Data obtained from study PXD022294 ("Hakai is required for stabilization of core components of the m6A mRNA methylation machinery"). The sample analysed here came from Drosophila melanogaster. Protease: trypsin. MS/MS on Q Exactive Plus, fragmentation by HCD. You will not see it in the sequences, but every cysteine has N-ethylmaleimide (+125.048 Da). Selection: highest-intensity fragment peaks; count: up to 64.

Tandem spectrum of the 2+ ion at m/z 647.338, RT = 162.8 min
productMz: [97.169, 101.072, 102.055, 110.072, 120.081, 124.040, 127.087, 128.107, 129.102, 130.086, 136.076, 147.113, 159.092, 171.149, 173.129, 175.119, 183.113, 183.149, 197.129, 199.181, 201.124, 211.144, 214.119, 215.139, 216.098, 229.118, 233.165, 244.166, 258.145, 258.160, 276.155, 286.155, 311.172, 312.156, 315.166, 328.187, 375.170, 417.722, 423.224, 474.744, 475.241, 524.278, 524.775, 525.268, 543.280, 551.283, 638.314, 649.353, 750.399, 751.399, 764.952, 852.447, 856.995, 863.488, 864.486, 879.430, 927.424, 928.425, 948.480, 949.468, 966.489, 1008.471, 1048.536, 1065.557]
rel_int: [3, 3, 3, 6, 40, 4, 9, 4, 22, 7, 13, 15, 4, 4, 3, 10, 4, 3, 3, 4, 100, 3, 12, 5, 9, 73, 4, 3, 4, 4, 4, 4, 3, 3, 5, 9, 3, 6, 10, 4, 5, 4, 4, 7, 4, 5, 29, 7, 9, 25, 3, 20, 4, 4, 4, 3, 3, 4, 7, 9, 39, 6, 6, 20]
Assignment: DIVNTISQFEK
Reliability: almost certain
Molecular formula: C57H92N14O20
Calculated monoisotopic mass: 1292.6612 Da
Explained intensity: 77%
Cleavages seen: 9 of 10
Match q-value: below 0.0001
From protein: RNA helicase (Mtr4, Q9Y134)
Location: 805-815
Observed mass: 1292.661 Da
Fragment ions: 101.07 imm. Q | 102.06 imm. E | 120.08 imm. F | 129.10 y1-H2O | 130.09 y1-NH3 | 147.11 y1 | 197.13 int. TI-H2O | 201.12 a2 | 214.12 int. VN | 215.14 int. TI | 216.10 int. NT | 229.12 b2 | 258.15 y2-H2O | 276.16 y2 | 315.17 int. VNT | 328.19 b3 | 417.72 y7-H2O++ | 423.22 y3 | 474.74 y8-H2O++ | 524.28 y9-H2O++ | 524.78 y9-NH3++ | 525.27 b5-H2O | 543.28 b5 | 551.28 y4 | 638.31 y5 | 751.40 y6 | 852.45 y7 | 948.48 y8-H2O | 949.47 y8-NH3 | 966.49 y8 | 1048.54 y9-NH3 | 1065.56 y9